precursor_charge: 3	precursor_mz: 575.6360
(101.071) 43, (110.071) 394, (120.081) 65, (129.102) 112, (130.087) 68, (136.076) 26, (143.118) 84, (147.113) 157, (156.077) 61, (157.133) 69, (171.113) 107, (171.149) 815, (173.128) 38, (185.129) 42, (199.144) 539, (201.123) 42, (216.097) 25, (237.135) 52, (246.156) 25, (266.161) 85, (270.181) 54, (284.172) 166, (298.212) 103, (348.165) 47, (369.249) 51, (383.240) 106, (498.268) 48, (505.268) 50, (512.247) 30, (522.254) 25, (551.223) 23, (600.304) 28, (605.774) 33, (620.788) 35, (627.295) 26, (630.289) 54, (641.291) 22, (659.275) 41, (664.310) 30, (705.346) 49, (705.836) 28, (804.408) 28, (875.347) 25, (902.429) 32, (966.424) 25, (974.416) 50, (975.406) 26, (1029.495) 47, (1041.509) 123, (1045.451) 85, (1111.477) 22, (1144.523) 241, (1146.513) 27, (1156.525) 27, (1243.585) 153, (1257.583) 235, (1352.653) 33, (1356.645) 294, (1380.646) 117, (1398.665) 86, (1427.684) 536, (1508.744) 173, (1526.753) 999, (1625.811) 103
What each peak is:
y(1) +K 147.11
y(2) +H 284.17
y(3) +V 383.24
y(4) +D 498.27
y(9) 1041.51
y(10) +D 1156.53
y(11) +T 1257.58
y(12) +V 1356.65
y(13) +A 1427.68
y(14) +V 1526.75
y(15) +V 1625.81
b(2) +VV 199.14
b(3) +V 298.21
b(4) +A 369.25
y(1)-H2O 129.10
y(1)-NH3 130.09
y(2)-H2O 266.16
y(9)-H2O^2+ 512.25
y(13)-H2O^2+ 705.35
y(13)-NH3^2+ 705.84
y(14)-H2O 1508.74
y(15)-H2O^2+ 804.41
a(2) 171.15
internal VA-CO 143.12
internal VA 171.11
internal VT-CO 173.13
internal VT 201.12
internal SQ 216.10
internal VH 237.14
internal VVA 270.18
immonium Q 101.07
immonium H 110.07
Peptide: VVVAVTDGRSQDDVHK 0.99
Formula: C72H121N23O26
Calculated mass: 1723.8853 Da
Precursor mass error: +0.5 ppm
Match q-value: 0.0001
From protein: Collagen alpha-1(XII) chain (col12a1b, A0A8M6YUY1)
Taxon: Danio rerio
Stretches of unproven order: G8-D12

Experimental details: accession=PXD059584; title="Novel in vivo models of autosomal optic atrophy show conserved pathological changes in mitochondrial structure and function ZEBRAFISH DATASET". The biological source of the sample is Danio rerio. Conditions of this sample: material: larval heads. Digestion of the proteins employed trypsin. Acquired on Q Exactive. Note that fragments of known charge are reported as if singly charged.